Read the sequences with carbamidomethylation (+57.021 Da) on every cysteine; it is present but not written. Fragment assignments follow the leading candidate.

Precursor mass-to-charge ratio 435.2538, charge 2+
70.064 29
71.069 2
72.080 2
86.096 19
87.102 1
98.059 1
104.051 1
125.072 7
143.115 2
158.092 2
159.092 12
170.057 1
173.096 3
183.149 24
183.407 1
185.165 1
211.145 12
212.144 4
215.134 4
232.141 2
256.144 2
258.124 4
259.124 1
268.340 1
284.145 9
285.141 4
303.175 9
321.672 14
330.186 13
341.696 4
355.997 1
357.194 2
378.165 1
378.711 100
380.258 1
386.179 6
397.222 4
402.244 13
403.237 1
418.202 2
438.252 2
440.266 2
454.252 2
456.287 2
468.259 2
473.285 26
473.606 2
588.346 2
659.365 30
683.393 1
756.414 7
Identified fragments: 232.141 (y(2)), 303.175 (y(3)), 402.244 (y(4)), 473.285 (y(5)), 659.365 (y(6)), 330.186 (y(6)^2), 756.414 (y(7)), 378.711 (y(7)^2), 211.145 (b(2)), 397.222 (b(3)), 468.259 (b(4)), 158.092 (y(1)-NH3), 321.672 (y(6)-NH3^2), 183.149 (a(2)), 440.266 (a(4)), 258.124 (internal WA), 357.194 (internal WAV), 70.064 (imm P), 72.080 (imm V), 86.096 (imm L/I), 159.092 (imm W), 71.069 (imm P iso1)
Suggested sequence: LPWAVAGR (prob. 0.99)
Molecular formula: C41H64N12O9
Monoisotopic mass: 868.4919 Da
Matched intensity: 82%
Bonds covered: 6 of 7
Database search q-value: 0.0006
Taxon: Equus caballus

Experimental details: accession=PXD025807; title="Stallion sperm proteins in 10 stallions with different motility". Source species: Equus caballus. Recorded for this sample: material: spermatozoa; method: reversed-phase UHPLC, positive ESI, Q-TOF, auto MS/MS, label-free. The peptides result from digestion with trypsin. Precursors were fragmented using CID.